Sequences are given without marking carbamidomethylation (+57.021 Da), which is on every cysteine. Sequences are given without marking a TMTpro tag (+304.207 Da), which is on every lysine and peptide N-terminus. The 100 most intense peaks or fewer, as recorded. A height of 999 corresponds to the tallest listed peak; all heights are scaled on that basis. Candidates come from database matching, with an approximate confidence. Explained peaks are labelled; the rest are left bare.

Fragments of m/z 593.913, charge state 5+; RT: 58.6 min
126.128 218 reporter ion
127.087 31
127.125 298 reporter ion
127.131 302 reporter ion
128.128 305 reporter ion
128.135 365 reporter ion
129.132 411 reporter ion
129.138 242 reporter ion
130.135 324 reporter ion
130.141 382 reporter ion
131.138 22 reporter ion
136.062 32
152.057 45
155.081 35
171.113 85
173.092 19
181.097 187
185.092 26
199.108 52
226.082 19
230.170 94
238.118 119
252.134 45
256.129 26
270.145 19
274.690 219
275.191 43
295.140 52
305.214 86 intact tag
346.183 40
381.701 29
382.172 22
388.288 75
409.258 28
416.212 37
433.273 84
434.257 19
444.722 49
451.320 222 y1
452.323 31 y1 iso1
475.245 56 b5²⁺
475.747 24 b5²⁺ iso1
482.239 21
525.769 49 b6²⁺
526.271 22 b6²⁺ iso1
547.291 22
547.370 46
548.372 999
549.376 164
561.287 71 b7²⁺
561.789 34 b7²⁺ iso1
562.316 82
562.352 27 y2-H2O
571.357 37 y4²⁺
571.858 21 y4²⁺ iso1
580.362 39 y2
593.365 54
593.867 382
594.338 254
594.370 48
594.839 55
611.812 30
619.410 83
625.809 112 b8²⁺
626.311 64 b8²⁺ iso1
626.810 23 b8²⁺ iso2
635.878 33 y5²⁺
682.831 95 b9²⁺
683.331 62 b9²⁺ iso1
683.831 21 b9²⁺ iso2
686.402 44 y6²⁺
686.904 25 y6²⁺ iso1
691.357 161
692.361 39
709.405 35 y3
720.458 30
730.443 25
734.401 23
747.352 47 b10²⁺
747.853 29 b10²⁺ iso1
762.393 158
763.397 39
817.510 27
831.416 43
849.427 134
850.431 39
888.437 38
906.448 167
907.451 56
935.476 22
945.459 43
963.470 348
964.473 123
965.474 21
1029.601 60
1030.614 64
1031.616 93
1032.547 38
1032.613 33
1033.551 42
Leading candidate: RMQNDTAENETTEKEEK (99%)
Modifications: only the fixed ones | Intensity explained: 43% | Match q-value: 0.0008 | Organism: Homo sapiens
Another precursor seems to contribute: QEEASGGPTAPK/3 at m/z 594.00, with y2 548.372, b2 562.316, y3 619.410, b3 691.357, y4 720.458, b4 762.393, y5 817.510, b5 849.427, b6 906.448, b7 963.470

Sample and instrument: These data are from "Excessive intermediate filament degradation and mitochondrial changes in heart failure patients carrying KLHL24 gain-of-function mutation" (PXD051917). The sample was sourced from Homo sapiens. The enzyme used for digestion was trypsin. Fragment spectra were generated by HCD and measured on Orbitrap Exploris 480.